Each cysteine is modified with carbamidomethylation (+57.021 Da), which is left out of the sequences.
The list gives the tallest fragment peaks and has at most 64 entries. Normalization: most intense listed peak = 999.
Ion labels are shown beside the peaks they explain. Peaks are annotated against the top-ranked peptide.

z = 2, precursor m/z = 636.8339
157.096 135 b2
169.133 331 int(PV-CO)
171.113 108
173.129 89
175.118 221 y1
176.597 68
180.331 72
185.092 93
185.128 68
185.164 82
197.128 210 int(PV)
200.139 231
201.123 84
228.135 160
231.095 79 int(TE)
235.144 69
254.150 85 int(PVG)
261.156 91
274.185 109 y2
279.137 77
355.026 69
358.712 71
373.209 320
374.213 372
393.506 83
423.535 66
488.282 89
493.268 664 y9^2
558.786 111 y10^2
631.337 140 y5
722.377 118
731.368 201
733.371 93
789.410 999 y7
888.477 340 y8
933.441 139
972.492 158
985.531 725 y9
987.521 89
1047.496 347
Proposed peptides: {"VGMPVGTEVEVR": "99%"}
Molecular formula: C54H93N15O18S; Precursor error: -0.9 ppm; Intensity explained: 54%; Bond coverage: 7 of 11; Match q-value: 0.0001; Protein match: DNA mismatch repair protein MutL (mutL, O67518); Location: 136-147; Organism: Aquifex aeolicus

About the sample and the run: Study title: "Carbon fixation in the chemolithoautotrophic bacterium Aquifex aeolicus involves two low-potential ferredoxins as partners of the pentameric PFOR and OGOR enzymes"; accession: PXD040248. Source species: Aquifex aeolicus. The digesting enzyme was trypsin. Spectra from Q Exactive, fragmentation method HCD.